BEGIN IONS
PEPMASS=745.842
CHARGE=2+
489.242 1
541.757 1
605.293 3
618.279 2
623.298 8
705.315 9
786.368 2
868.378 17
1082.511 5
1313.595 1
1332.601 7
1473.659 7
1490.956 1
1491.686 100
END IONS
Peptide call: SASYK(hib)YSEEANR, 90%
Formula: C63H95N17O25 | Theoretical neutral mass: 1489.6685 Da | Explained intensity: 33% | Backbone bonds with an ion: 6 of 11 | Protein: ERO1-like protein alpha (Ero1a, Q8R180) | Organism: Mus musculus | Neutral mass: 1489.669 Da
Explained peaks:
489.242	y4+
541.757	y8++
605.293	b5-H2O+
618.279	y5+
623.298	b5+
705.315	y6+
786.368	b6+
868.378	y7+
1082.511	y8+
1332.601	y10+

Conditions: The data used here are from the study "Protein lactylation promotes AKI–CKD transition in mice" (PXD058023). Organism of origin: Mus musculus. Sample details: material: kidney. The proteins underwent trypsin digestion. MS used: timsTOF Pro. Multiply charged fragments may be listed at their singly charged m/z, since the data were charge-deconvoluted.